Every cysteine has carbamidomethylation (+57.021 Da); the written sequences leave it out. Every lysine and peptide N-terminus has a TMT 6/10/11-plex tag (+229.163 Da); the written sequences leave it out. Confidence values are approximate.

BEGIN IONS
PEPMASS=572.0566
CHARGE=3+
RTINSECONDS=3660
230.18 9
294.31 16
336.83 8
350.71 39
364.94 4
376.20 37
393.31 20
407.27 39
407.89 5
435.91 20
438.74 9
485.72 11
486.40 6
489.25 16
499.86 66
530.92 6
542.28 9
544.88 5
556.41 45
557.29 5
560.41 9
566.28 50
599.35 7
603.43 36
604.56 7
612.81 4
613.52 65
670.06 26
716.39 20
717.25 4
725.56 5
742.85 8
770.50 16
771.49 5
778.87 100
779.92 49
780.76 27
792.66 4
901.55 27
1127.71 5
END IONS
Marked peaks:
m/z 376.20: y1
m/z 489.25: y2
m/z 603.43: y3
m/z 716.39: y4
m/z 901.55: y6
m/z 1127.71: y8
m/z 294.31: b1++
m/z 350.71: b2++
m/z 407.27: b3++
m/z 435.91: b4++
m/z 499.86: b5++
m/z 556.41: b6++
m/z 613.52: b7++
m/z 670.06: b8++
m/z 566.28: parent-H2O+++
m/z 604.56: y3 isotope
m/z 717.25: y4 isotope
Rank 1: KLIGQLNLK
ID confidence: high, 99%
Modified residues: only the fixed ones
Molecular formula: C71[13C]12H147N16[15N]3O18
Theoretical neutral mass: 1713.1485 Da
Mass error: -0.3 ppm
Bonds covered: 8 of 8
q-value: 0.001
Precursor neutral mass: 1713.148 Da

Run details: The study's record names Homo sapiens and Mus musculus. Sample conditions: material: sorted blood reticulocytes; method: TMT multiplexed, SPS-MS3 with FAIMS; fraction: BPRP fraction 05. Digested with trypsin. Fragmented using CID. Expect fragment mass errors of up to 0.5 m/z.